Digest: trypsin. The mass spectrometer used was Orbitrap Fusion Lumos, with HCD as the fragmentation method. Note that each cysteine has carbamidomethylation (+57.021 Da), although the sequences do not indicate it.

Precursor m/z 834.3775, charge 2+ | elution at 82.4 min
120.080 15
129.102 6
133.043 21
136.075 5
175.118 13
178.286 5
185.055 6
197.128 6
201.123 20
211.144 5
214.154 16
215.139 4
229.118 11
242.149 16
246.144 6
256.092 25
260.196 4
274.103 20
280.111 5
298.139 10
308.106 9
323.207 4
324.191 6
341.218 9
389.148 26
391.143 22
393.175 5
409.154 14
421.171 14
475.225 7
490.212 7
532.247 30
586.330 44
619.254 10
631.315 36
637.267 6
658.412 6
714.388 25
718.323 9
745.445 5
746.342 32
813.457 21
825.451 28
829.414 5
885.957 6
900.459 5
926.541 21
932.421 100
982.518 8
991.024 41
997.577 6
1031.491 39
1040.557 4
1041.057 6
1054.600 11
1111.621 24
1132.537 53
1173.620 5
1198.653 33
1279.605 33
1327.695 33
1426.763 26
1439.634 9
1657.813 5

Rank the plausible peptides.
N[+0.9840]ICFTVWDVGGQDR
Match confidence: near certain

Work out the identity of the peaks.
y1 (175.118), y4 (475.225), y5 (532.247), y6 (631.315), y7 (746.342), y8 (932.421), y9 (1031.491), y10 (1132.537), y11 (1279.605), y12 (1439.634), b2 (229.118), b3 (389.148), b5 (637.267), b5-H2O (619.254), b6-H2O (718.323), a2 (201.123), int CF-CO (280.111), int CF (308.106), int CFT-H2O (391.143), int CFT (409.154), immonium F (120.080), immonium C(cam) (133.043)

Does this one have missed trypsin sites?
The peptide contains none.

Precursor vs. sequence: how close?
Against the calculated m/z of 834.3778, the error is -0.3 ppm.

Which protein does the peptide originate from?
ADP-ribosylation factor 4 (ARF4, P18085), residues 60 to 73.